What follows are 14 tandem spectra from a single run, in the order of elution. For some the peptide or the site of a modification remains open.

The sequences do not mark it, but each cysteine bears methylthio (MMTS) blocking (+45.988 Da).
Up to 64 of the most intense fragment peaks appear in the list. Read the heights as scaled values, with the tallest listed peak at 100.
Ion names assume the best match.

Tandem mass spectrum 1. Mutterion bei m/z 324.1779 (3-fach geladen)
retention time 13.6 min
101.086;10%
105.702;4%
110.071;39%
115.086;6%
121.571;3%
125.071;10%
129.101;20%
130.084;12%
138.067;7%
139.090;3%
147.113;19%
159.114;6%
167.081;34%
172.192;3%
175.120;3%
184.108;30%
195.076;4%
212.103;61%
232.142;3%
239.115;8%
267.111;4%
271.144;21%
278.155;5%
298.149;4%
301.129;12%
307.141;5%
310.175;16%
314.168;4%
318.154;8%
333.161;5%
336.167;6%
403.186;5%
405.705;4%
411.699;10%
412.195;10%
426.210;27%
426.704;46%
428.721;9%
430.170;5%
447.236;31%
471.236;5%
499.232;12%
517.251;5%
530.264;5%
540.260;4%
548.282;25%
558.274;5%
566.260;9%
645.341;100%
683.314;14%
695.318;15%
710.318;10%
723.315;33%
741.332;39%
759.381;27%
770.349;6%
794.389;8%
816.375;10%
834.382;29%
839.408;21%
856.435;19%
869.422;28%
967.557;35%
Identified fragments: y1+ at 147.113, y2+ at 310.175, y3+ at 447.236, y4+ at 548.282, y5+ at 645.341, y6+ at 759.381, y7+ at 856.435, y7++ at 428.721, y1-H2O+ at 129.101, y1-NH3+ at 130.084, y4-H2O+ at 530.264, y5-H2O++ at 314.168, y7-NH3+ at 839.408, int(PTH) at 336.167, int(PTHY) at 499.232, imm H at 110.071
Peptide candidates:
- LPNPTHYK at M+1 - 99%
Modified residues: none | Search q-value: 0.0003

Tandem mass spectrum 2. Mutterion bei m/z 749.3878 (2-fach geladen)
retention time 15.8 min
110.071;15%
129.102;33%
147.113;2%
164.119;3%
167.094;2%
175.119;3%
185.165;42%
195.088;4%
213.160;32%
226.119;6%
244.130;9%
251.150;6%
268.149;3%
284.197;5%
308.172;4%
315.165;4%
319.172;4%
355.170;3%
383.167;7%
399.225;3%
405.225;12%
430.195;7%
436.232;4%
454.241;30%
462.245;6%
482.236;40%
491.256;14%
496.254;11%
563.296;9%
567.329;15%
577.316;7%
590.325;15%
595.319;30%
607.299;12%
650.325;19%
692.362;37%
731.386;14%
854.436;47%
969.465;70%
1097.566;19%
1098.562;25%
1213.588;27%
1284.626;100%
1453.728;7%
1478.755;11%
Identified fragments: y1+ at 175.119, y3+ at 319.172, y5+ at 491.256, y6+ at 590.325, y8+ at 854.436, y9+ at 969.465, y10+ at 1097.566, b2+ at 213.160, b3+ at 284.197, b4+ at 399.225, a2+ at 185.165, int(ADK) at 315.165, int(ADKD) at 430.195, y10+ isotope at 1098.562
Peptide candidates:
- IVADKDYTVTAGSR at M+2 - 90%
Modified residues: none | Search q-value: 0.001

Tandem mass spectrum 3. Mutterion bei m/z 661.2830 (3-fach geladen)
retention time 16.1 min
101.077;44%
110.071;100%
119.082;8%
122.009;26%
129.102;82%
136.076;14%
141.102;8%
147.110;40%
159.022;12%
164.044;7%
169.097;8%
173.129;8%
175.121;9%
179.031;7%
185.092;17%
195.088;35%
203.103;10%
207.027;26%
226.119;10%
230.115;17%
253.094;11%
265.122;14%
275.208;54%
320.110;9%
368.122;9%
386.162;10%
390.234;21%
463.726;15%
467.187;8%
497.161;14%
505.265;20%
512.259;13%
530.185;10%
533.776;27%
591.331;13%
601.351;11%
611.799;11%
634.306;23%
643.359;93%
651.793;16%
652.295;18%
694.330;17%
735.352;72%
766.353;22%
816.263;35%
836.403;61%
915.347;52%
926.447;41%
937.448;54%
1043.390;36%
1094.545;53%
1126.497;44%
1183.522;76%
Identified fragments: y2+ at 275.208, y3+ at 390.234, y4+ at 505.265, y5+ at 634.306, y6+ at 735.352, y7+ at 836.403, y8+ at 937.448, y13++ at 766.353, b2+ at 207.027, b3+ at 320.110, b7+ at 816.263, b8+ at 915.347, b9+ at 1043.390, y1-H2O+ at 129.102, a1+ at 122.009, a2+ at 179.031, int(TT-H2O) at 185.092, int(TT) at 203.103, int(QT) at 230.115, int(DH) at 253.094, int(DHD) at 368.122, int(DHDV) at 467.187, int(EDHD) at 497.161, imm H at 110.071
Peptide candidates:
- CGLEDHDVQTTTEDDKK at M+2 - 99%
Modified residues: only the fixed ones | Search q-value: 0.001

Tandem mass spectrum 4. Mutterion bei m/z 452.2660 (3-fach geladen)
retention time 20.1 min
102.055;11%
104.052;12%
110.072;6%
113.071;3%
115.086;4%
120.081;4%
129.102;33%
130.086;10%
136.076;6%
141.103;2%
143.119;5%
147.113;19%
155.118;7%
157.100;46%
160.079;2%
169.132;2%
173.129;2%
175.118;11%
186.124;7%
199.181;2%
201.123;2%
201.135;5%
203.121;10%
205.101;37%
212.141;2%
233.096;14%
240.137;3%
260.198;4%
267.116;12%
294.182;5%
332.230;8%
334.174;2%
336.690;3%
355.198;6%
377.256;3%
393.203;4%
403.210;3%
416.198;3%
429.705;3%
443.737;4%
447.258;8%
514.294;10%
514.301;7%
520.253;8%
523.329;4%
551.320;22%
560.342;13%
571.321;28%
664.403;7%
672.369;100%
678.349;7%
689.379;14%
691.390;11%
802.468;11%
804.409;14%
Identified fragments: y1+ at 147.113, y3+ at 332.230, y4+ at 447.258, y5+ at 560.342, y6+ at 689.379, y7+ at 802.468, b3+ at 355.198, b5+ at 551.320, b6+ at 664.403, y1-H2O+ at 129.102, y1-NH3+ at 130.086, b2-H2O+ at 240.137, a5+ at 523.329, int(PPV) at 294.182, imm E at 102.055
Peptide candidates:
- KEPPVLELDGKK at M+2 - 99%
Modified residues: none | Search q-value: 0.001

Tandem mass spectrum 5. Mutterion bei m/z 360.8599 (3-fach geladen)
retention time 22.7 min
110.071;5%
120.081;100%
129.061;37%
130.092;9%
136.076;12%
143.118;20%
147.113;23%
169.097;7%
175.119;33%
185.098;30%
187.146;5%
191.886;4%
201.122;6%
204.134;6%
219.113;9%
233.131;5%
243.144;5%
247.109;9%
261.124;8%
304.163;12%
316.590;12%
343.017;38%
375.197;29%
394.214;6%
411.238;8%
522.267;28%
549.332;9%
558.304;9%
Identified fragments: y1+ at 175.119, y2+ at 304.163, y3+ at 375.197, y4+ at 522.267, b2+ at 243.144, b4+ at 411.238, b5+ at 558.304, b4-NH3+ at 394.214, int(PA) at 169.097, int(AF) at 219.113, imm F at 120.081
Peptide candidates:
- NKPAFFAER at M+1 - 99%
Modified residues: none | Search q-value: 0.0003

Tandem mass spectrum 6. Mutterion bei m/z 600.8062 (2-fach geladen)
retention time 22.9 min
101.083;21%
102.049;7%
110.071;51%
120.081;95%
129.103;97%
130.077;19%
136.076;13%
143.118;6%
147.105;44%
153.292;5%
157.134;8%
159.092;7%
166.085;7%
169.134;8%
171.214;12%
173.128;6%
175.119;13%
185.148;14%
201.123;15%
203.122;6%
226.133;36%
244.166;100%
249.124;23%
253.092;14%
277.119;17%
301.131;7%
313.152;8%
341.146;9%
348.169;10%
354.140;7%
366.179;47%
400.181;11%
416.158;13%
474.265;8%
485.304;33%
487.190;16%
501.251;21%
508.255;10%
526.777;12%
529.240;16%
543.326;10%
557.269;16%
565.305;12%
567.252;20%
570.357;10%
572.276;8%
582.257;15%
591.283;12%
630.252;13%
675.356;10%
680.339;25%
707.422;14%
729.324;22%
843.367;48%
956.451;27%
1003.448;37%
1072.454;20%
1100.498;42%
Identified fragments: y2+ at 244.166, y5+ at 570.357, y6+ at 707.422, y9++ at 526.777, b2+ at 277.119, b5+ at 630.252, b6+ at 729.324, b7+ at 843.367, b8+ at 956.451, y1-H2O+ at 129.103, a2+ at 249.124, int(DTH) at 354.140, imm H at 110.071, imm F at 120.081
Peptide candidates:
- FEDTHVNIPK at M+1 - 99%
Modified residues: none | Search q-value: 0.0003

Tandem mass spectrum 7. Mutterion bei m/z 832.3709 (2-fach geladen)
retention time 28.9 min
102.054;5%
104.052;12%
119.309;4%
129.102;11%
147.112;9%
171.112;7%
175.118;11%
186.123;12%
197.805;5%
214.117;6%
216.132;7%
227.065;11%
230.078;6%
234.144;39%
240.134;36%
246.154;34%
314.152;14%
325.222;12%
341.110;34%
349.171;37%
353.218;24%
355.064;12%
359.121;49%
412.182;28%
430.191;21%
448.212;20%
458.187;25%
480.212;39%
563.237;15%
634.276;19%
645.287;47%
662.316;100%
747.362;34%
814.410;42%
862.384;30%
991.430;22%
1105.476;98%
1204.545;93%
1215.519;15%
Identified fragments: y1+ at 175.118, y2+ at 246.154, y4+ at 448.212, y5+ at 563.237, y6+ at 634.276, y7+ at 747.362, y8+ at 862.384, y9+ at 991.430, y10+ at 1105.476, y11+ at 1204.545, b3+ at 359.121, b4+ at 458.187, b2-H2O+ at 227.065, b3-H2O+ at 341.110, a1+ at 102.054, a4+ at 430.191, int(NV-CO) at 186.123, int(NV) at 214.117, int(DN) at 230.078
Peptide candidates:
- EDNVVNEDLADSDAR at M+2 - 99%
Modified residues: none | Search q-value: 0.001

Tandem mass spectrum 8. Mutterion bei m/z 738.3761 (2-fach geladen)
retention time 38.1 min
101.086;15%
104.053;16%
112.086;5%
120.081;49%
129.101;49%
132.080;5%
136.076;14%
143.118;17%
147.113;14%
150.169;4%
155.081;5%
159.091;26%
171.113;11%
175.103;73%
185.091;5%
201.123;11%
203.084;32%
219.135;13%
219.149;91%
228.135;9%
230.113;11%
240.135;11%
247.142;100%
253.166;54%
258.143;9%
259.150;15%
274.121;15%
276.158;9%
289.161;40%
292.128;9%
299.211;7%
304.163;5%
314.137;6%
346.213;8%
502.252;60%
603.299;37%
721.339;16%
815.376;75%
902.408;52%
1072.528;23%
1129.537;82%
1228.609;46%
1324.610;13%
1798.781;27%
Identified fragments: y1+ at 147.113, y2+ at 276.158, y4+ at 502.252, y5+ at 603.299, y7+ at 815.376, y8+ at 902.408, y10+ at 1072.528, y11+ at 1129.537, y12+ at 1228.609, b2+ at 247.142, b3+ at 346.213, y1-H2O+ at 129.101, y2-H2O+ at 258.143, a2+ at 219.149, int(GL-CO) at 143.118, int(GL) at 171.113, int(SP) at 185.091, int(LS) at 201.123, int(GGL) at 228.135, int(FVG) at 304.163, int(PDT) at 314.137, imm F at 120.081
Peptide candidates:
- VFVGGLSPDTPEEK at M+1 - 99%
Modified residues: none | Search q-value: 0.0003

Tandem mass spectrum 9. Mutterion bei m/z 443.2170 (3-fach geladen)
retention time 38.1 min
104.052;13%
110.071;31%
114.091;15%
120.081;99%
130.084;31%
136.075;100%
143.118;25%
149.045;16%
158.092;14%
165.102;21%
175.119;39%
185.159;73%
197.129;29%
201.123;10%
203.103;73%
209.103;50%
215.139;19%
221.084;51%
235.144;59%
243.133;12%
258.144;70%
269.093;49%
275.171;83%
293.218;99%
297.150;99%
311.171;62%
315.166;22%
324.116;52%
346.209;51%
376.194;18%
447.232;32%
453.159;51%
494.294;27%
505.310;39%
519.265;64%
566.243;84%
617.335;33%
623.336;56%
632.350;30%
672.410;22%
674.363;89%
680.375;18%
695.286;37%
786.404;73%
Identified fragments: y1+ at 175.119, y2+ at 324.116, y3+ at 453.159, y4+ at 566.243, y5+ at 695.286, b2+ at 209.103, b5+ at 519.265, b6+ at 632.350, y1-NH3+ at 158.092, int(PVN) at 311.171, imm H at 110.071
Peptide candidates:
- AHPVNIEIECR at M+1 - 99%
Modified residues: only the fixed ones | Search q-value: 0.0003

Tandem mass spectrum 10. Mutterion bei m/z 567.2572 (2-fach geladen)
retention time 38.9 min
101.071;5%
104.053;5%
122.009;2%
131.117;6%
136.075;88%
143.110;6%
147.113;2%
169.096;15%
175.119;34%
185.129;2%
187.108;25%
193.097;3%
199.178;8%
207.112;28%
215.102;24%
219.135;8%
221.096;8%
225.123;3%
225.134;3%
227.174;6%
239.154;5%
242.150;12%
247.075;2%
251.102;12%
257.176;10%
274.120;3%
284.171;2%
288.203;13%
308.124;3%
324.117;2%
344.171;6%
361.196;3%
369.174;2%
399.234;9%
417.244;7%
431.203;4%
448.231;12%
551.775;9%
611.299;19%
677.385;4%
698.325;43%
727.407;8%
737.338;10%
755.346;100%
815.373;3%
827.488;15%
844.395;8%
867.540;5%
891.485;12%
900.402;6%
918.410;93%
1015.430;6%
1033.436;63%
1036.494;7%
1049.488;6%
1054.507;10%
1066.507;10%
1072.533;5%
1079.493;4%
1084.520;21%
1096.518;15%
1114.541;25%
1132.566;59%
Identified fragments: y1+ at 175.119, y2+ at 361.196, y3+ at 448.231, y5+ at 698.325, y6+ at 755.346, y7+ at 918.410, y8+ at 1033.436, b2+ at 215.102, y2-NH3+ at 344.171, y3-NH3+ at 431.203, y6-H2O+ at 737.338, y6-H2O++ at 369.174, y7-H2O+ at 900.402, y8-H2O+ at 1015.430, a2+ at 187.108, int(SY) at 251.102, int(SW) at 274.120, int(YGS) at 308.124, imm Y at 136.075
Peptide candidates:
- VDYGSYSWR at M+1 - 99%
Modified residues: none | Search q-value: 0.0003

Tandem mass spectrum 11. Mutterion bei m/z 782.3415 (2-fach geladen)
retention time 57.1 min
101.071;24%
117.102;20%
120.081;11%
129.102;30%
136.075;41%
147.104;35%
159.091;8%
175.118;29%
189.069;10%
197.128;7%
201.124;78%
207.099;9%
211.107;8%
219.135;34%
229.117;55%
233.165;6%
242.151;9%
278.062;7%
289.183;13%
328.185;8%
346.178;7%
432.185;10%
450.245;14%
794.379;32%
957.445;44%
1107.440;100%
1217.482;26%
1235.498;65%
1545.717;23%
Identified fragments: y1+ at 175.118, y3+ at 450.245, y6+ at 794.379, y7+ at 957.445, b2+ at 229.117, b3+ at 328.185, y9-NH3+ at 1217.482, b2-H2O+ at 211.107, a2+ at 201.124, int(QC) at 278.062, imm Q at 101.071, imm F at 120.081, imm Y at 136.075
Peptide candidates:
- DIVQCYNTEFQR at M+2 - 75%
- DIVQ[Deamidated]CYNTEFQR at M+1 - 20%

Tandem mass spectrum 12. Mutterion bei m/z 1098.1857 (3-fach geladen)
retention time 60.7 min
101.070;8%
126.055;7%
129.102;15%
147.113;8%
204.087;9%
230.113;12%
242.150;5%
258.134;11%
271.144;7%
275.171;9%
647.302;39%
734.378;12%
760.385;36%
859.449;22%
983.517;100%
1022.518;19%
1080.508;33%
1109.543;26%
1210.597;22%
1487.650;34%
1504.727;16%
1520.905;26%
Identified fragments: y1+ at 147.113, y2+ at 275.171, y5+ at 647.302, y6+ at 760.385, y7+ at 859.449, y8+ at 1022.518, y9+ at 1109.543, y10+ at 1210.597, y12+ at 1487.650, b6+ at 734.378, b13+ at 1504.727, y1-H2O+ at 129.102, int(TQ) at 230.113, int(LQ) at 242.150, imm Q at 101.070
Peptide candidates:
- KTQNVYELQEDGVQGICQTSYVIQEDQK at M+3 - 90%
Modified residues: only the fixed ones | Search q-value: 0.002

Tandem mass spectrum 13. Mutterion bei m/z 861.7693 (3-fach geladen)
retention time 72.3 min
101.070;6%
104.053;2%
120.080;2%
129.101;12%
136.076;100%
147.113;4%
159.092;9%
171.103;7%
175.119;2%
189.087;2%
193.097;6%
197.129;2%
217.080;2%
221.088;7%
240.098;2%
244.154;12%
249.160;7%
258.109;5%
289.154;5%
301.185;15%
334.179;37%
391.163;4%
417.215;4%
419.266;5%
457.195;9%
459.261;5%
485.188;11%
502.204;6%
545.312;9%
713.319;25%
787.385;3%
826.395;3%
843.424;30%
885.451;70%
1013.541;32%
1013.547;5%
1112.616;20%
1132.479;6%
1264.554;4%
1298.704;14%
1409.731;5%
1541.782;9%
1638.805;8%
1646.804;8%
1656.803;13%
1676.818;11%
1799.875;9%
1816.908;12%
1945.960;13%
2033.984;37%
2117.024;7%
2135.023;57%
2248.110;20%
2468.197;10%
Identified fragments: y1+ at 147.113, y3+ at 301.185, y5+ at 545.312, y8+ at 885.451, y9+ at 1013.547, y10+ at 1112.616, y11+ at 1298.704, y13+ at 1541.782, y15+ at 1816.908, y16+ at 1945.960, b3+ at 334.179, y1-H2O+ at 129.101, y12-NH3+ at 1409.731, y15-NH3+ at 1799.875, y18-NH3+ at 2117.024, int(TS) at 189.087, int(EQ-H2O) at 240.098, int(EQ) at 258.109, int(QFD) at 391.163, imm Q at 101.070, imm M at 104.053, imm F at 120.080, imm Y at 136.076, imm W at 159.092
Peptide candidates:
- LGYLTSEQFDQWVKPQDMLGPK at M+3 - 99%
Modified residues: none | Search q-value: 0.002

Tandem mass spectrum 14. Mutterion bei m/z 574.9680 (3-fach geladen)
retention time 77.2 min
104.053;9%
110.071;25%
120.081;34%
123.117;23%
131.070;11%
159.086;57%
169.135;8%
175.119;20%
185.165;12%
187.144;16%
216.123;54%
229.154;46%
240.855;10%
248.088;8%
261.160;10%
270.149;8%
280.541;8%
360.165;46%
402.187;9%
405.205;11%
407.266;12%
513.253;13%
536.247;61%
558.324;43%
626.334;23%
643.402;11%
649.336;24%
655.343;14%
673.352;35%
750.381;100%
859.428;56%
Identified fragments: y1+ at 175.119, y3+ at 405.205, y4+ at 536.247, y5+ at 649.336, y6+ at 750.381, b7+ at 673.352, b8+ at 859.428, b3-NH3+ at 270.149, b7-H2O+ at 655.343, imm M at 104.053
Peptide candidates:
- KGTDVATWITIMTER at M+1 - 99%
Modified residues: none | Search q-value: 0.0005

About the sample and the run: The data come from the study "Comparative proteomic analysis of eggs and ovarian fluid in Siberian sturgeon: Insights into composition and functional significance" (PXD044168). Source species: Acipenser baerii. Egg proteins extracted in urea/CHAPS lysis buffer; FASP digestion with TCEP/MMTS and trypsin; Evosep One 88 min gradient on C18 AQ column; Orbitrap Exploris 480 data-dependent acquisition, top 40, HCD NCE 30%. The digestion used trypsin. The instrument was Orbitrap Exploris 480.